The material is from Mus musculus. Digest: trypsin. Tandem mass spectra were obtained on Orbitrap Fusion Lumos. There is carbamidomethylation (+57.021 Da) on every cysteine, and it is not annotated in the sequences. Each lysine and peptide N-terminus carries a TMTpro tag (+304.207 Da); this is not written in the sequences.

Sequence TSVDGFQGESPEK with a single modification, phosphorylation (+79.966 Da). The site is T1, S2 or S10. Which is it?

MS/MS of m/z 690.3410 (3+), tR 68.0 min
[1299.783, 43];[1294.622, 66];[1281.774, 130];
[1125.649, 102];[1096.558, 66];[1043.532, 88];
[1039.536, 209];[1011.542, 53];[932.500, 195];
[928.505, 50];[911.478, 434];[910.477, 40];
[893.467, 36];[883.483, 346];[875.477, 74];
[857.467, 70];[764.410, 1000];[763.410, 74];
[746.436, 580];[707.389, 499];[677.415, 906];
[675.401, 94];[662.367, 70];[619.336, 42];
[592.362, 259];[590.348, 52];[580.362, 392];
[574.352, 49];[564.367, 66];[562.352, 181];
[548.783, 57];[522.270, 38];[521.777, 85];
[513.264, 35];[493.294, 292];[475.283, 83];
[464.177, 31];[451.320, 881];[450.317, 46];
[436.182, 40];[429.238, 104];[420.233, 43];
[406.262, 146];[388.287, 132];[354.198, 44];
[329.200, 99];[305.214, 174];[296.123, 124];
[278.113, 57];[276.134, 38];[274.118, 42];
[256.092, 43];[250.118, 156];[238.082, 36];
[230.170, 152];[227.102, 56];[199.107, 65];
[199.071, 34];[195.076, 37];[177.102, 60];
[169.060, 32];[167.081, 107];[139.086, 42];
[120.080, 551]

Site = S10; peptide = TSVDGFQGES(ph)PEK. ion(s): b4 at 707.389, b5 at 764.410 and b6 at 911.478 | fits: S10 | does not fit: S2. The site that agrees with b4 at 707.389, b5 at 764.410 and b6 at 911.478 is S10 and not T1.

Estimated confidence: 99%
Fragment assignments: y1 at 451.320, y2 at 580.362, y3 at 677.415, b1 at 406.262, b2 at 493.294, b3 at 592.362, b4 at 707.389, b5 at 764.410, b6 at 911.478, b7 at 1039.536, b8 at 1096.558, y2-H2O at 562.352, y4-H3PO4 at 746.436, y5-H3PO4 at 875.477, y6-H3PO4 at 932.500, b2-H2O at 475.283, b3-H2O at 574.352, b6-H2O at 893.467, b10-H3PO4 at 1294.622, a3 at 564.367, a6 at 883.483, a7 at 1011.542, internal PE-CO at 199.107, internal PE at 227.102, internal FQ at 276.134, imm. F at 120.080, whole tag at 305.214